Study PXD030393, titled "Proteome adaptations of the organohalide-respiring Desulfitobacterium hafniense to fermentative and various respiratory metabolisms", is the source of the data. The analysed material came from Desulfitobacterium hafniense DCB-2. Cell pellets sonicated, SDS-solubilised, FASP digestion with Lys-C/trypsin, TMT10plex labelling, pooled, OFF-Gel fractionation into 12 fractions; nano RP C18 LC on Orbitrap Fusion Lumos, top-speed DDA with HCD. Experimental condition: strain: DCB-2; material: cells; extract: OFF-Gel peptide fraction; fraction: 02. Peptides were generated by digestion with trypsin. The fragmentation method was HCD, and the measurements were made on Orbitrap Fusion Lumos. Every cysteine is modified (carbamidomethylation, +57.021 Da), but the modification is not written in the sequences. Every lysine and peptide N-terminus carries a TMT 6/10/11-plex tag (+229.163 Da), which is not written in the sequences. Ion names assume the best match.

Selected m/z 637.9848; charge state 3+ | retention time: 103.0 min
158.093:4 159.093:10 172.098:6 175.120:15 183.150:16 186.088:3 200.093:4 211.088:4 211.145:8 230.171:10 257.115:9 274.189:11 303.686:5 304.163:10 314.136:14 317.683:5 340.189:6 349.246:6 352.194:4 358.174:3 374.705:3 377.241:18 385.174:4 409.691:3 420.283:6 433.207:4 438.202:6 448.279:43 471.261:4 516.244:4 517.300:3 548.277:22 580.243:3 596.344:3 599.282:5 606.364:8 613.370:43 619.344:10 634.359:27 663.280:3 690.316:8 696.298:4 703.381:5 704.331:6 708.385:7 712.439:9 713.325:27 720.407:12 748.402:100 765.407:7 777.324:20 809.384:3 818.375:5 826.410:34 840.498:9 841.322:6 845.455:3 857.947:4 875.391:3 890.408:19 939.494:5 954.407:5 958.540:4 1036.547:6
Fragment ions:
175.12,y1
304.16,y2
433.21,y3
580.24,y4
841.32,y6
954.41,y7
377.24,b1
448.28,b2
634.36,b3
748.40,b4
845.46,b5
958.54,b6
158.09,y1-NH3
516.24,y4-CH4SO
663.28,y5-CH4SO
777.32,y6-CH4SO
890.41,y7-CH4SO
349.25,a1
420.28,a2
606.36,a3
720.41,a4
159.09,immonium W
230.17,tag ion
Top hit: FAWNPLINM[Oxidation]M[Oxidation]EER, 99%
Modified residues: oxidation on M9 and oxidation on M10
Formula: C82[13C]4H131N20[15N]O24S2
Mass error: +5.4 ppm
Share of listed intensity explained: 50%
Bonds covered: 11 of 12
Protein match: ATP synthase subunit b (atpF, Q24MN7)
Residues whose order the peaks leave open: N8-M9